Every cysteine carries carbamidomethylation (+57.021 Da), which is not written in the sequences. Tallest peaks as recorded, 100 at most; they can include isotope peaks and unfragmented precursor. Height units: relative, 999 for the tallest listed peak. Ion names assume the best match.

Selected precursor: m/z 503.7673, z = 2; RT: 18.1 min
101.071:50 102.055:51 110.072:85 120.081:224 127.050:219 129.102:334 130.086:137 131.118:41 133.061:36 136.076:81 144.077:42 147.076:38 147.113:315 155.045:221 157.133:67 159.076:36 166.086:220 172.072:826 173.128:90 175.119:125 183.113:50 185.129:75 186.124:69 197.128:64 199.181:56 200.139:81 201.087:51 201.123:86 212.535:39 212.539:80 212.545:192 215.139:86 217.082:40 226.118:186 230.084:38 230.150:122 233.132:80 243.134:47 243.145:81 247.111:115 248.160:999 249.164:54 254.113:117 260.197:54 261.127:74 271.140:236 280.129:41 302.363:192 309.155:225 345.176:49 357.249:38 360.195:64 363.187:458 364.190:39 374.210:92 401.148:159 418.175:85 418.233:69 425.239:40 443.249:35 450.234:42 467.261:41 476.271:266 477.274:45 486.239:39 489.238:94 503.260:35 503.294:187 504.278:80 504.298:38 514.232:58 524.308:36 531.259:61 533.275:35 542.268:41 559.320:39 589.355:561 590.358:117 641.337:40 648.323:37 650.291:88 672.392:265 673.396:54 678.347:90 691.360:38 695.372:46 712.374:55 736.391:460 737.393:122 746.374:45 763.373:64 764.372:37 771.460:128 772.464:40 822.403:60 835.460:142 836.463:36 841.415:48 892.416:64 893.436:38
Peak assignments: y1 +K (147.11); y2 +T (248.16); y3 +D (363.19); y4 +I (476.27); y5 +L (589.36); y6 +M[+15.9949] (736.39); y7 +V (835.46); y7 2+ (418.23); b2 +GN (172.07); b3 +V (271.14); b4 +M[+15.9949] (418.18); b5 +L (531.26); y1-H2O (129.10); y1-NH3 (130.09); y2-H2O (230.15); y3-H2O (345.18); y6-CH4SO (672.39); y7-CH4SO (771.46); b2-NH3 (155.05); b3-NH3 (254.11); b4-NH3 (401.15); b5-CH4SO (467.26); b5-NH3 (514.23); b7-CH4SO (695.37); a2 (144.08); a3 (243.15); internal DT (217.08); internal M[+15.9949]L-CO (233.13); internal VM[+15.9949] (247.11); internal M[+15.9949]L (261.13); internal VM[+15.9949]L (360.20); internal M[+15.9949]LI (374.21); internal LIDT (443.25); internal M[+15.9949]LID (489.24); y2 13C (249.16); y3 13C (364.19); y4 13C (477.27); y5 13C (590.36); y6-CH4SO 13C (673.40); y6 13C (737.39); y7-CH4SO 13C (772.46); y7 13C (836.46)
Leading candidate: GNVM[+15.9949]LIDTK [99%]
Modified residues: oxidation on M4 | Formula: C42H75N11O15S | Theoretical neutral mass: 1005.5165 Da | Matched intensity: 62% | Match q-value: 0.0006

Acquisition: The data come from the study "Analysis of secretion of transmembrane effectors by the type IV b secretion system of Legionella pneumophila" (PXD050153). Organism(s): Legionella pneumophila. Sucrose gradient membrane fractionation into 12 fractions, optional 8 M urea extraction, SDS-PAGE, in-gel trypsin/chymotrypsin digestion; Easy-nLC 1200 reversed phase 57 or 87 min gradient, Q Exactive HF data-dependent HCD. Digestion of the proteins employed trypsin. The method of fragmentation was HCD.